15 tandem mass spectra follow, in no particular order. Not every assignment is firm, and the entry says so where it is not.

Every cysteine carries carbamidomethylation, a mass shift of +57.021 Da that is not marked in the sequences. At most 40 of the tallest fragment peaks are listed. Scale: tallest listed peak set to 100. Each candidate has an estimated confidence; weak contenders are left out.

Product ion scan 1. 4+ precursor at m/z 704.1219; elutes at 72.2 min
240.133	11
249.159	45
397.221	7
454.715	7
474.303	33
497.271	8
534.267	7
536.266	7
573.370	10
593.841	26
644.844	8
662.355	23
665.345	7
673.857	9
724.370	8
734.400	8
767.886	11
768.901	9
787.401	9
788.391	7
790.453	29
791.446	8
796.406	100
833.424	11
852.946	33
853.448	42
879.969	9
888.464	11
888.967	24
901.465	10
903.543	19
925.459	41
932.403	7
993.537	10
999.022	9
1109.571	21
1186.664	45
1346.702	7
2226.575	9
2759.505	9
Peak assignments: y4 (534.267); y5 (662.355); y6 (790.453); y7 (903.543); y9 (1186.664); y9²⁺ (593.841); y10 (1346.702); y10²⁺ (673.857); y11²⁺ (724.370); y12²⁺ (767.886); y13²⁺ (796.406); y14²⁺ (852.946); y15²⁺ (888.464); b7 (925.459); b9 (1109.571); b13²⁺ (734.400); y10-NH3²⁺ (665.345); y13-H2O²⁺ (787.401); y15-NH3²⁺ (879.969); y17-NH3²⁺ (993.537); b7-NH3²⁺ (454.715); a2 (249.159); PWL internal (397.221); y14²⁺+i (853.448)
Proposed sequence: IYGKWYNLAIGSTCPWLKKIMDR (confident, 99%)
Mods: only the fixed ones | Elemental formula: C131H201N33O32S2 | Backbone bonds with an ion: 12 of 22 | Source protein: Protein AMBP (AMBP, P02760) | Residues the ladder does not order: I1-N7, P15-W16, I20-R23

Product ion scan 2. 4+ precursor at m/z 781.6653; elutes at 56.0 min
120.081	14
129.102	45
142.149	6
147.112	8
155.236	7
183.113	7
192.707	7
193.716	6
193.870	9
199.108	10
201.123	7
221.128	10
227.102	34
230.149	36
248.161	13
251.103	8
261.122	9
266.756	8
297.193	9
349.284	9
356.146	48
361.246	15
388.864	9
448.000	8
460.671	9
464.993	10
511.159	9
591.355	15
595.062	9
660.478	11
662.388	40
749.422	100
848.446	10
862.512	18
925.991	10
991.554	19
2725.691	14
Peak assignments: y1 (147.112); y2 (248.161); y3 (361.246); y5 (591.355); y6 (662.388); y7 (749.422); y8 (862.512); y9 (991.554); b2 (230.149); y1-H2O (129.102); IS-H2O internal (183.113); PE-CO internal (199.108); IS internal (201.123); PE internal (227.102); PY internal (261.122); PEE internal (356.146); immonium F (120.081)
Proposed sequence: TKPYIQVDIGGGQTKTFAPEEISAMVLTK via the M+1 peak (leaning, 80%); alternatively none of these (doubtful, 20%)

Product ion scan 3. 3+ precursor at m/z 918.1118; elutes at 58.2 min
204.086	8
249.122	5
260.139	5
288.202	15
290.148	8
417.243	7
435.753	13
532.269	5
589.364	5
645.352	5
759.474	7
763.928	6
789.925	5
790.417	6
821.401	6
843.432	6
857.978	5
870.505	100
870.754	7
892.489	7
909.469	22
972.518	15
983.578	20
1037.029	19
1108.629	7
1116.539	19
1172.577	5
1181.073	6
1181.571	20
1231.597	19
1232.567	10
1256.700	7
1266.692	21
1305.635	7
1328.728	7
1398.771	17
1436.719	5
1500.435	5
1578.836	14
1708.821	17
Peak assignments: y2 (288.202); y3 (417.243); y4 (532.269); y5 (645.352); y7 (870.505); y7²⁺ (435.753); y8 (983.578); y10 (1256.700); y12 (1398.771); y13²⁺ (763.928); y16²⁺ (892.489); y19²⁺ (1116.539); y20²⁺ (1181.073); y21²⁺ (1231.597); y21³⁺ (821.401); b3 (290.148); b22²⁺ (1232.567); FT internal (249.122); y20²⁺+i (1181.571)
Proposed sequence: AAFTECCQAADKAACLLPKLDELR via the M+1 peak (fairly confident, 90%)
Mods: only the fixed ones | Elemental formula: C116H191N33O38S3 | Backbone bonds with an ion: 13 of 23 | Source protein: Albumin (ALB, P02768) | Residues the ladder does not order: A1-F3, C6-Q8, A9-D11, C15-L16, P18-K19, L23-R24

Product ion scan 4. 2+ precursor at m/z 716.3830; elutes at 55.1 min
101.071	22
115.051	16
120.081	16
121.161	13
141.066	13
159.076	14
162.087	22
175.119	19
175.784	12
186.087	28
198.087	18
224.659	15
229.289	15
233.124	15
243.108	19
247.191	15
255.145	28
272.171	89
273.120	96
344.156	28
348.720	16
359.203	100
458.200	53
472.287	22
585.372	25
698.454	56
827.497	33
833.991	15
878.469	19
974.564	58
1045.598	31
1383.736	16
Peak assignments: y1 (175.119); y2 (272.171); y3 (359.203); y4 (472.287); y5 (585.372); y6 (698.454); y7 (827.497); y8 (974.564); y9 (1045.598); b1 (115.051); b5 (458.200); y2-NH3 (255.145); GQ internal (186.087); SGQ internal (273.120); SGQA internal (344.156); immonium Q (101.071); immonium F (120.081)
Proposed sequence: [+43.0058]-ASGQAFELILSPR (confident, 99%)
Mods: carbamylation on the N-terminus | Elemental formula: C63H102N18O20 | Backbone bonds with an ion: 10 of 12 | Source protein: Stathmin (STMN1, P16949) | Residues the ladder does not order: S2-Q4

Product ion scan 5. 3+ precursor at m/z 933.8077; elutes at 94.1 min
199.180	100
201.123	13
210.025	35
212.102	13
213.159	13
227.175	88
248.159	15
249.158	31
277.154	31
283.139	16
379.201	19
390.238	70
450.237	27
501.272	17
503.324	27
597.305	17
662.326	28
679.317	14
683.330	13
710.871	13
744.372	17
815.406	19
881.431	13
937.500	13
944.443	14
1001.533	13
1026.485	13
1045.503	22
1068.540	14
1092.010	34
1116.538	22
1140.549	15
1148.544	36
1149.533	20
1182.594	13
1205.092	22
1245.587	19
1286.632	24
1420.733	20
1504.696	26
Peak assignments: y2 (248.159); y3 (379.201); y4 (450.237); y5 (597.305); y6 (744.372); y7 (815.406); y8 (944.443); y9 (1045.503); y10 (1116.538); y11 (1245.587); y14 (1504.696); y20²⁺ (1092.010); y21²⁺ (1148.544); y22²⁺ (1205.092); y23²⁺ (1286.632); b2 (227.175); b3 (390.238); b4 (503.324); y19-NH3²⁺ (1026.485); a2 (199.180); LY-CO internal (249.158); LY internal (277.154)
Proposed sequence: ILYLINQGEHLGTTEATEAFFAMTK via the M+1 peak (fairly confident, 90%)
Mods: none | Elemental formula: C127H196N30O39S | Backbone bonds with an ion: 15 of 24 | Source protein: Coatomer subunit gamma-1 (COPG1, Q9Y678) | Residues the ladder does not order: N6-L11, G12-T14, T24-K25

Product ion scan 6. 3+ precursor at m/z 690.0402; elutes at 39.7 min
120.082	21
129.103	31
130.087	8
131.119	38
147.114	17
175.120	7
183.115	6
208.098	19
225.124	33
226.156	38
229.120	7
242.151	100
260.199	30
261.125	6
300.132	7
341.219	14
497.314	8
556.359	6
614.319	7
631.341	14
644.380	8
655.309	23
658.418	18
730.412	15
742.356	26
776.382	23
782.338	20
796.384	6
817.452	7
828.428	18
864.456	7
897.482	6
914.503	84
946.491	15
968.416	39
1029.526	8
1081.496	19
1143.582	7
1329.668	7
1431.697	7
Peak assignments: y1 (147.114); y2 (260.199); y5 (631.341); y6 (730.412); y7 (817.452); y8 (914.503); y9 (1029.526); y10 (1143.582); y11 (1329.668); y1-H2O (129.103); y1-NH3 (130.087); y5-NH3 (614.319); y8-NH3 (897.482); PSVQQD internal (655.309)
Proposed sequence: [+42.0106]-RLIGRTWNDPSVQQDIK (confident, 99%)
Mods: acetylation on the N-terminus | Elemental formula: C90H146N28O28 | Backbone bonds with an ion: 9 of 16 | Source protein: Endoplasmic reticulum chaperone BiP (HSPA5, P11021) | Residues the ladder does not order: R1-T6, Q13-D15

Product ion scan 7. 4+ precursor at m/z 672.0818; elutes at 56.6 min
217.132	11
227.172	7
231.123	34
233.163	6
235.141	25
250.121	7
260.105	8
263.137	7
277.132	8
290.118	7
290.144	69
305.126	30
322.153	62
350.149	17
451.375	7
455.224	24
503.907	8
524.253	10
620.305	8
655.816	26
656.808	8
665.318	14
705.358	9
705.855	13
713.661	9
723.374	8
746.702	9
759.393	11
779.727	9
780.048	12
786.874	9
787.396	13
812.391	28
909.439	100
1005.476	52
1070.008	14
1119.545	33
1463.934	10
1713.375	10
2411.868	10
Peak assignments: y2 (290.144); y5 (665.318); y6 (812.391); y7 (909.439); y7²⁺ (455.224); y15²⁺ (1005.476); b2 (350.149); a2 (322.153); YV-CO internal (235.141); YV internal (263.137); PFFLD internal (620.305)
Proposed sequence: WYVVQTNYDRWKHPFFLDDR (fairly confident, 90%)
Mods: none | Elemental formula: C128H173N33O32 | Backbone bonds with an ion: 6 of 19 | Source protein: Acid ceramidase (ASAH1, Q13510) | Residues the ladder does not order: W1-Y2, V3-Q5, T6-H13, F16-D18, D19-R20

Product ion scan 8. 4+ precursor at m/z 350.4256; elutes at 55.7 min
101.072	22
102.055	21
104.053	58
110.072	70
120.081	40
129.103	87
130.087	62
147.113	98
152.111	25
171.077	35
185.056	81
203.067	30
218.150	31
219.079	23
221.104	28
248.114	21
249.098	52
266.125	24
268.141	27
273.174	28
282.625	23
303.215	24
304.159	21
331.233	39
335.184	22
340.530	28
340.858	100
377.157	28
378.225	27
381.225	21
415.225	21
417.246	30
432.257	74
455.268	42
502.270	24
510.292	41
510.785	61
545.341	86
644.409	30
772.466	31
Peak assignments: y1 (147.113); y2 (303.215); y2²⁺ (152.111); y3 (432.257); y4 (545.341); y4²⁺ (273.174); y5 (644.409); y6 (772.466); y7²⁺ (455.268); y1-H2O (129.103); y1-NH3 (130.087); y6-NH3²⁺ (378.225); y8-H2O²⁺ (510.292); y8-NH3²⁺ (510.785); a2 (203.067); QH internal (266.125); immonium Q (101.072); immonium E (102.055); immonium M (104.053); immonium H (110.072)
Proposed sequence: DDMQHQVLERK (confident, 99%)
Mods: none | Elemental formula: C57H95N19O20S | Backbone bonds with an ion: 7 of 10 | Source protein: Dedicator of cytokinesis protein 2 (DOCK2, Q92608) | Residues the ladder does not order: D1-Q4

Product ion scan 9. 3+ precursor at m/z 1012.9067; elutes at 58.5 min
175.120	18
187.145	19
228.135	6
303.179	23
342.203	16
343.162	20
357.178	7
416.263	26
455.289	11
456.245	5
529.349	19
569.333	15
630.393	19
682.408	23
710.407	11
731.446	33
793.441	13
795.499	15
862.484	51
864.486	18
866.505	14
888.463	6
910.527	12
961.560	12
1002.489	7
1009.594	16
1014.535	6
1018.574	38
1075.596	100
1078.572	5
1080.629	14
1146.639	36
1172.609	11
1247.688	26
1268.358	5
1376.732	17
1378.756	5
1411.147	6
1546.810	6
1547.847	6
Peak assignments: y1 (175.120); y2 (303.179); y3 (416.263); y4 (529.349); y5 (630.393); y6 (731.446); y7 (862.484); y8 (961.560); y9 (1018.574); y10 (1075.596); y11 (1146.639); y12 (1247.688); y13 (1376.732); y15 (1546.810); b2 (228.135); b3 (343.162); b4 (456.245); b5 (569.333); b6 (682.408); b7 (795.499); b8 (910.527); b9 (1009.594); b10 (1080.629); DLL internal (342.203); QDL internal (357.178); DLLL internal (455.289)
Proposed sequence: VQDLLLLDVAPLSLGLETAGGVMTTLIQR (confident, 99%)
Mods: none | Elemental formula: C135H234N34O42S | Backbone bonds with an ion: 23 of 28 | Source protein: Heat shock 70 kDa protein 6 (HSPA6, P17066) | Residues the ladder does not order: V1-Q2, P11-L14, G15-L16

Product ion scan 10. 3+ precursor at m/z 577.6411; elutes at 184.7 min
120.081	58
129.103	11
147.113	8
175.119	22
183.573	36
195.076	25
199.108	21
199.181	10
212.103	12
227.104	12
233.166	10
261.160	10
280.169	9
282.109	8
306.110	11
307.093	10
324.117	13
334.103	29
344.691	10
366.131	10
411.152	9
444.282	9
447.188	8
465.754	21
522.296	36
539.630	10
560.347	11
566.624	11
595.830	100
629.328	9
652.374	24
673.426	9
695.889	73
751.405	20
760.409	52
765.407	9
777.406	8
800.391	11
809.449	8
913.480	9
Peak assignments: y1 (175.119); y4²⁺ (280.169); y5²⁺ (344.691); y7²⁺ (465.754); y8²⁺ (522.296); y9²⁺ (595.830); y10²⁺ (652.374); y11²⁺ (695.889); y12²⁺ (760.409); y13³⁺ (539.630); b2 (212.103); y6-NH3 (800.391); y7-NH3 (913.480); y12-H2O²⁺ (751.405); b2-NH3 (195.076); b3-NH3 (324.117); b4-NH3 (411.152); PE-CO internal (199.108); PE internal (227.104); LF-CO internal (233.166); LF internal (261.160); immonium F (120.081)
Proposed sequence: NPESLFLLEEVRER (confident, 99%)
Mods: none | Elemental formula: C76H123N21O25 | Backbone bonds with an ion: 10 of 13 | Source protein: Unconventional myosin-If (MYO1F, O00160) | Residues the ladder does not order: L8-E9, V11-E13

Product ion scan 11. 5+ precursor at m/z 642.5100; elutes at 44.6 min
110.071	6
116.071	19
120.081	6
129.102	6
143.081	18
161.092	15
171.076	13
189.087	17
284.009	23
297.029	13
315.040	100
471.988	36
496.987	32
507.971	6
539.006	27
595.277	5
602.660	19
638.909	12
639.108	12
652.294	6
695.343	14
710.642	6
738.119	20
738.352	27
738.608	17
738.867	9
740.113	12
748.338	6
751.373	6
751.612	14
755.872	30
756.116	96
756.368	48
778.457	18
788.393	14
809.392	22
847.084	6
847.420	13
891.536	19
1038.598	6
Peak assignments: y6 (778.457); y7 (891.536); y8 (1038.598); y14³⁺ (602.660); y20³⁺ (809.392); y21³⁺ (847.084); b2 (189.087); y1-H2O (129.102); b2-H2O (171.076); a2 (161.092); parent-H2O⁵⁺ (638.909); parent-NH3⁵⁺ (639.108); immonium H (110.071); immonium F (120.081); y21³⁺+i (847.420)
Proposed sequence: STAGDTHLGGEDFDNRM[+15.9949]VNHFIAEFKRK (fairly confident, 90%)
Mods: oxidation on M17 | Elemental formula: C138H210N42O45S | Backbone bonds with an ion: 7 of 27 | Source protein: Heat shock cognate 71 kDa protein (HSPA8, P11142) | Residues the ladder does not order: S1-T2, A3-H7, G9-D14, N15-H20, A23-K28

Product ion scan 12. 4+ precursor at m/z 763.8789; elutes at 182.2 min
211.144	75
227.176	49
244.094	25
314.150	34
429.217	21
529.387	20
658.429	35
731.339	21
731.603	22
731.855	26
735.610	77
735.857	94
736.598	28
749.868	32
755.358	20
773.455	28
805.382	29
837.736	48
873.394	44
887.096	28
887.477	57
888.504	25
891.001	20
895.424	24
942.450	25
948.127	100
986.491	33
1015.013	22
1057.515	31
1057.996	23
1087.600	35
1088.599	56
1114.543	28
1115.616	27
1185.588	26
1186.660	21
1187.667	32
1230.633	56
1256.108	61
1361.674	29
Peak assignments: y4 (529.387); y5 (658.429); y6 (773.455); y7 (887.477); y9 (1115.616); y10 (1230.633); y11 (1361.674); y12²⁺ (749.868); y17²⁺ (1057.996); y20³⁺ (805.382); y21²⁺ (1256.108); y21³⁺ (837.736); y24³⁺ (948.127); y25⁴⁺ (735.610); b2 (211.144); LI internal (227.176); y25⁴⁺+i (735.857)
Proposed sequence: LPPSFPGNKDELMQHMDEVNDELIRK (fairly confident, 90%)
Mods: none | Elemental formula: C132H210N36O43S2 | Backbone bonds with an ion: 13 of 25 | Source protein: Epidermal growth factor receptor kinase substrate 8-like protein 2 (EPS8L2, Q9H6S3) | Residues the ladder does not order: P3-F5, G7-K9, D10-Q14, E18-V19, L23-K26

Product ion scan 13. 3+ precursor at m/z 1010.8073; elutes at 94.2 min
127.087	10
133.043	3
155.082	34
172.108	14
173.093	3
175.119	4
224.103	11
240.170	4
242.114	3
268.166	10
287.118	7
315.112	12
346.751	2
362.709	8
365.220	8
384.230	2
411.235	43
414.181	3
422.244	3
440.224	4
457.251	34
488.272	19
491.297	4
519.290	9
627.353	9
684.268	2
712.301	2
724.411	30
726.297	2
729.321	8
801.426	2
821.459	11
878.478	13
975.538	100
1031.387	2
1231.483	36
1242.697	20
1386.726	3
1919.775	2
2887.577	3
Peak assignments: y1 (175.119); y4 (457.251); y6 (627.353); y7 (724.411); y7²⁺ (362.709); y8 (821.459); y8²⁺ (411.235); y9 (878.478); y10 (975.538); y10²⁺ (488.272); y13 (1242.697); b7 (729.321); b12 (1231.483); y4-NH3 (440.224); a2 (173.093); PG-CO internal (127.087); PG internal (155.082); GSP-H2O internal (224.103); GSP internal (242.114); PGL internal (268.166); PGC internal (315.112); PGLP internal (365.220); PGCV internal (414.181); PGLPGP internal (519.290); immonium C(cam) (133.043)
Proposed sequence: AEEARGDNSEGDPGCVGSPGLPGPPGLPGQR (fairly confident, 90%)
Mods: only the fixed ones | Elemental formula: C124H196N40O47S | Backbone bonds with an ion: 10 of 30 | Source protein: Collagen alpha-1(XVI) chain (COL16A1, Q07092) | Residues the ladder does not order: A1-D7, N8-D12, P13-S18, P19-L21, G26-L27, P28-Q30

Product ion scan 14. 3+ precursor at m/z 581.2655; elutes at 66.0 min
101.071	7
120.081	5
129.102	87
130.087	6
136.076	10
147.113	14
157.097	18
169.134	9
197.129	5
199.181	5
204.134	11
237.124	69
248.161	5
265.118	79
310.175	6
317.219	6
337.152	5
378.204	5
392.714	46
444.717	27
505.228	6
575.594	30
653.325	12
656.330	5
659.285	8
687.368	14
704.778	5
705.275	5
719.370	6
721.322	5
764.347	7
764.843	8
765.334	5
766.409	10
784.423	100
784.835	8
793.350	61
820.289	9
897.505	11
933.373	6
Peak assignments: y1 (147.113); y2 (310.175); y5 (653.325); y6 (766.409); y11²⁺ (721.322); y12²⁺ (764.843); y13²⁺ (793.350); b2 (157.097); y1-NH3 (130.087); y13-NH3²⁺ (784.835); a2 (129.102); parent-NH3³⁺ (575.594); immonium Q (101.071); immonium Y (136.076)
Proposed sequence: GVGSDRCEDITQNYK (confident, 99%)
Mods: only the fixed ones | Elemental formula: C70H112N22O28S | Backbone bonds with an ion: 7 of 14 | Source protein: Protein 4.2 (EPB42, P16452) | Residues the ladder does not order: G1-V2, D5-D9, T11-N13

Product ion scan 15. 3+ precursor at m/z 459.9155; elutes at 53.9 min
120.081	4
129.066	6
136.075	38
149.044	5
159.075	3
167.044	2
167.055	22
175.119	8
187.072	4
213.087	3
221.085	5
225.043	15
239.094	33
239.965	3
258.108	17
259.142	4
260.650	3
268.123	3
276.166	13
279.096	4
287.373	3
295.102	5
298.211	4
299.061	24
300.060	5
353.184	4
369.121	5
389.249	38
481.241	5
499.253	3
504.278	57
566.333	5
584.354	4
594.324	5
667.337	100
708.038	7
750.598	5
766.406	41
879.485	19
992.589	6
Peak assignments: y1 (175.119); y2 (276.166); y3 (389.249); y4 (504.278); y5 (667.337); y6 (766.406); y7 (879.485); y8 (992.589); b2 (129.066); b6 (499.253); y2-NH3 (259.142); b6-H2O (481.241); b7-H2O (594.324); AN[+0.9840]-CO internal (159.075); AN[+0.9840] internal (187.072); AN[+0.9840]A internal (258.108); YD internal (279.096); ALL internal (298.211); immonium Y (136.075)
Proposed sequence: GAN[+0.9840]AALLVYDITR (confident, 99%)
Mods: deamidation on N3 | Elemental formula: C61H100N16O20 | Backbone bonds with an ion: 9 of 12 | Source protein: Ras-related protein Rab-17 (RAB17, Q9H0T7) | Residues the ladder does not order: G1-A2, N3-A5

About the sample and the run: The sample derives from Homo sapiens. Digestion was done with trypsin. Peptide fragmentation: HCD.